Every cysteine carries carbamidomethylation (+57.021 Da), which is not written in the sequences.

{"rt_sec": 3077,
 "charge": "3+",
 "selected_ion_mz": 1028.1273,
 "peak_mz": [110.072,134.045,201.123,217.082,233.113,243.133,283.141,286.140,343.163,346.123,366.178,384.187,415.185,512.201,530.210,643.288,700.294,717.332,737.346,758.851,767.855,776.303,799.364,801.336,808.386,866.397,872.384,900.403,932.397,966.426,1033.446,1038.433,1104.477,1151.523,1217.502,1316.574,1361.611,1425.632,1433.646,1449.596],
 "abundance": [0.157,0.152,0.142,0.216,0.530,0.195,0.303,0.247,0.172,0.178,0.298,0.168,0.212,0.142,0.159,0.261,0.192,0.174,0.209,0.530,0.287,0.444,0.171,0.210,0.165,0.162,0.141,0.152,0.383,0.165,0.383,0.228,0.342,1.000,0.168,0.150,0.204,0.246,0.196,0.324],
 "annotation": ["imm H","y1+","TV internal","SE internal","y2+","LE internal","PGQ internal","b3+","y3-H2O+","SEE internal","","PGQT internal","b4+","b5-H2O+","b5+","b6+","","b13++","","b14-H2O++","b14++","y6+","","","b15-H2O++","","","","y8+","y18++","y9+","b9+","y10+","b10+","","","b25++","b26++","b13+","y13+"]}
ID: GDLEDLEEHLPGQTVSEEATGVHM[+15.9949]MQVD [50%]; else GDLEDLEEHLPGQTVSEEATGVHMM[+15.9949]QVD [45%]
Neutral mass: 3081.360 Da

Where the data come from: Sample from Homo sapiens. Fragmentation was carried out by HCD.